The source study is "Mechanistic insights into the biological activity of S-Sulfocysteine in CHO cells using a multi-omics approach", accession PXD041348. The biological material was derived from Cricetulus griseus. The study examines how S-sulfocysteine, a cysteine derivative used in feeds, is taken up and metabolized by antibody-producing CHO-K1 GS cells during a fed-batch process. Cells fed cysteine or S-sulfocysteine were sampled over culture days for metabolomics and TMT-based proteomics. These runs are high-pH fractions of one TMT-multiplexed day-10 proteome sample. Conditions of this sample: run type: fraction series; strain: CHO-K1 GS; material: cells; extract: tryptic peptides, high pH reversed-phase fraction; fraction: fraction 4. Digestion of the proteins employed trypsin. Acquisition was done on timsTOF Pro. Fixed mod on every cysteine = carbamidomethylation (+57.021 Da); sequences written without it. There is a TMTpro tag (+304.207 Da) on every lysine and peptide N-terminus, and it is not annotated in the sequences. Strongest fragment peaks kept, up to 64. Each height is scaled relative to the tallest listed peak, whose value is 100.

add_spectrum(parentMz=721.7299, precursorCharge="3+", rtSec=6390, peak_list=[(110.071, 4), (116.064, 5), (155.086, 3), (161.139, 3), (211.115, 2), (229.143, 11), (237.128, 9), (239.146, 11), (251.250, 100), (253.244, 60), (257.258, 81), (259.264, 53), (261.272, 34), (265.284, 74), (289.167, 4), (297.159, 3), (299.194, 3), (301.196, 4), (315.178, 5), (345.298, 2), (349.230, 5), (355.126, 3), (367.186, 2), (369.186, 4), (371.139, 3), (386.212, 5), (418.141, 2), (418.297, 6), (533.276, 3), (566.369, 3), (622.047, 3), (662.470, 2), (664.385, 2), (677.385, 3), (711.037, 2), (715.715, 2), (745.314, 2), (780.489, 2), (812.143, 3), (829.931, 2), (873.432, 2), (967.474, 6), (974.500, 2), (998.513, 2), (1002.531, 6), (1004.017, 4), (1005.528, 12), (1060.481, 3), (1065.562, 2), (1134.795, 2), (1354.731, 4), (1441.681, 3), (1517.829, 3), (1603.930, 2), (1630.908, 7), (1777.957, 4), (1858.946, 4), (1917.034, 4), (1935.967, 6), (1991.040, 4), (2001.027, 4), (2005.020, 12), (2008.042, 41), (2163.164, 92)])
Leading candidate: LSKPCCYIFPGGR
Assignment confidence: 90%
PTMs: only the fixed ones | Molecular formula: C85[13C]14H157N21[15N]4O24S2 | Bond coverage: 7 of 12 | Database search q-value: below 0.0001 | Neutral mass: 2162.168 Da | Stretches of unproven order: K3-C6, G11-R13
Peak assignments:
m/z 289.167: y3
m/z 386.212: y4
m/z 533.276: y5
m/z 829.931: y11++
m/z 873.432: y12++
m/z 418.297: b1
m/z 1354.731: b6
m/z 1517.829: b7
m/z 1630.908: b8
m/z 1777.957: b9
m/z 369.186: y4-NH3
m/z 315.178: y6-NH3++
m/z 715.715: p-H2O+++
m/z 2163.164: p